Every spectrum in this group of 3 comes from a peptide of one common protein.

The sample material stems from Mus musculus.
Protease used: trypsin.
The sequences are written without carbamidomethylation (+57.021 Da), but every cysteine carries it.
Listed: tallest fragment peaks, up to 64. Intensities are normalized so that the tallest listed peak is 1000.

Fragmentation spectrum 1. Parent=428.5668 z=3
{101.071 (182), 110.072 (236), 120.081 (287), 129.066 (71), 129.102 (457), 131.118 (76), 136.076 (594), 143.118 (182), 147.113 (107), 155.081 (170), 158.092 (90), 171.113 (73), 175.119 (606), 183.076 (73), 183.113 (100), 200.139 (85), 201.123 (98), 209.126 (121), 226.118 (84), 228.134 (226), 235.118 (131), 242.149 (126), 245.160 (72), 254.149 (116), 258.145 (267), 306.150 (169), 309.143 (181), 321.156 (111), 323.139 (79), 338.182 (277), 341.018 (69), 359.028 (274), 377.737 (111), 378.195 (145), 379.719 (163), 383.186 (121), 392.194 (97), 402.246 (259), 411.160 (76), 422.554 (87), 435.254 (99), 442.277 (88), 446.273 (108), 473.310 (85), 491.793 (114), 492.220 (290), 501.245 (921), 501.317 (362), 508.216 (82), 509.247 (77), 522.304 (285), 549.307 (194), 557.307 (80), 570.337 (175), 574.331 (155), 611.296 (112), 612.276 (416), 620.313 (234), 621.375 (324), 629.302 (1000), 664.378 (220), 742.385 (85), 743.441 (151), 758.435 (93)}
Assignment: RYGDKYVNLR
Assignment confidence: 0.99
Annotated peaks: {"175.119": "y1 +R", "402.246": "y3 +NL", "501.317": "y4 +V", "664.378": "y5 +Y", "492.220": "b4", "620.313": "b5 +K", "392.194": "b6 2+ +Y", "158.092": "y1-NH3", "383.186": "b6-H2O 2+", "136.076": "imm. Y"}

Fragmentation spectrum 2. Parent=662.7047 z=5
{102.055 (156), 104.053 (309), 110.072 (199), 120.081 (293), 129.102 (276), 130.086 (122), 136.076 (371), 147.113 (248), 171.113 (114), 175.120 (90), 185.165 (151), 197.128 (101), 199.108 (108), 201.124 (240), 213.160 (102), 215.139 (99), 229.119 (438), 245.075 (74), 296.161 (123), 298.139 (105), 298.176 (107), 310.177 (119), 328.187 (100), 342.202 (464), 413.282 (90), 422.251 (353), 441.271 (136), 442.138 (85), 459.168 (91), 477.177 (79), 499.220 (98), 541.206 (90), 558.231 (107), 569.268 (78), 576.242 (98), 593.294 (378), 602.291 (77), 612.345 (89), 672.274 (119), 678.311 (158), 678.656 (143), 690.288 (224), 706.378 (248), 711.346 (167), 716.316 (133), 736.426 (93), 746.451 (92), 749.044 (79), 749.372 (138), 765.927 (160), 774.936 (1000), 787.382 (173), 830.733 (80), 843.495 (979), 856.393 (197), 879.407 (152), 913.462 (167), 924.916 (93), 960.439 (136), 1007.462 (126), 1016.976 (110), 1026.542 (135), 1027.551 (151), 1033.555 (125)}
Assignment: QCTSVNMEDLVIAHHEMGHIQYFMQYK
Assignment confidence: 0.99
Annotated peaks: {"147.113": "y1 +K", "310.177": "y2 +Y", "569.268": "y4 +MQ", "879.407": "y6 +YF", "1007.462": "y7 +Q", "856.393": "y13 2+", "924.916": "y14 2+ +H", "960.439": "y15 2+ +A", "1016.976": "y16 2+ +I", "678.311": "y16 3+", "711.346": "y17 3+ +V", "749.044": "y18 3+ +L", "787.382": "y19 3+ +D", "477.177": "b4", "576.242": "b5 +V", "690.288": "b6 +N", "129.102": "y1-H2O", "130.086": "y1-NH3", "459.168": "b4-H2O", "558.231": "b5-H2O", "672.274": "b6-H2O", "328.187": "internal DLV", "441.271": "internal DLVI", "102.055": "imm. E", "104.053": "imm. M", "110.072": "imm. H", "120.081": "imm. F", "136.076": "imm. Y", "749.372": "y18 3+ iso1"}

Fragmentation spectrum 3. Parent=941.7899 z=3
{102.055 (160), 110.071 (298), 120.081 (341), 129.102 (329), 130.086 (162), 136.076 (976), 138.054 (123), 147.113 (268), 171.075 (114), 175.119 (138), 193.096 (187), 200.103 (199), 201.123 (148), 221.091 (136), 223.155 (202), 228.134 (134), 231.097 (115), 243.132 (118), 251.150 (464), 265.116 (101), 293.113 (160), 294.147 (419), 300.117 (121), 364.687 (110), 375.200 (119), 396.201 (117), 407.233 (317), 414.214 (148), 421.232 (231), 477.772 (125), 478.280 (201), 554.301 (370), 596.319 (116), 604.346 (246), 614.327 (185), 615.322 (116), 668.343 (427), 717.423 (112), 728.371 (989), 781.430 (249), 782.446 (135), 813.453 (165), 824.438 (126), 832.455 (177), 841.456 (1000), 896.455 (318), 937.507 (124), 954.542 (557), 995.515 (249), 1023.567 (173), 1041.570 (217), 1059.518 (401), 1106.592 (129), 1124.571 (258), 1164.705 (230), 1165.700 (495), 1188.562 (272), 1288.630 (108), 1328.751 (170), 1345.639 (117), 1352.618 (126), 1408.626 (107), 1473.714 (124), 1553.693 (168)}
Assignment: HLYSLNLLSTEGSGYEYDINFLM(ox)K
Assignment confidence: 0.99
Annotated peaks: {"147.113": "y1 +K", "294.147": "y2 +M(ox)", "407.233": "y3 +L", "554.301": "y4 +F", "668.343": "y5 +N", "781.430": "y6 +I", "896.455": "y7 +D", "1059.518": "y8 +Y", "1188.562": "y9 +E", "251.150": "b2 +HL", "414.214": "b3 +Y", "614.327": "b5 +SL", "728.371": "b6 +N", "364.687": "b6 2+", "841.456": "b7 +L", "421.232": "b7 2+", "954.542": "b8 +L", "477.772": "b8 2+", "1041.570": "b9 +S", "129.102": "y1-H2O", "130.086": "y1-NH3", "604.346": "y5-CH4SO", "832.455": "y7-CH4SO", "995.515": "y8-CH4SO", "396.201": "b3-H2O", "596.319": "b5-H2O", "824.438": "b7-NH3", "937.507": "b8-NH3", "1023.567": "b9-H2O", "223.155": "a2", "193.096": "internal GY-CO", "201.123": "internal SL", "221.091": "internal GY", "228.134": "internal LN", "231.097": "internal TE", "265.116": "internal YE-CO", "293.113": "internal YE", "375.200": "internal INF", "102.055": "imm. E", "110.071": "imm. H", "120.081": "imm. F", "136.076": "imm. Y"}

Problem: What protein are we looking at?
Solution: Angiotensin-converting enzyme (Ace, P09470).

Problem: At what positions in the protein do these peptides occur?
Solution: RYGDKYVNLR (270-279), QCTSVNMEDLVIAHHEMGHIQYFMQYK (979-1005), HLYSLNLLSTEGSGYEYDINFLMK (1036-1059).

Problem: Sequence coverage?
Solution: 5% coverage, from 61 of 1312 residues.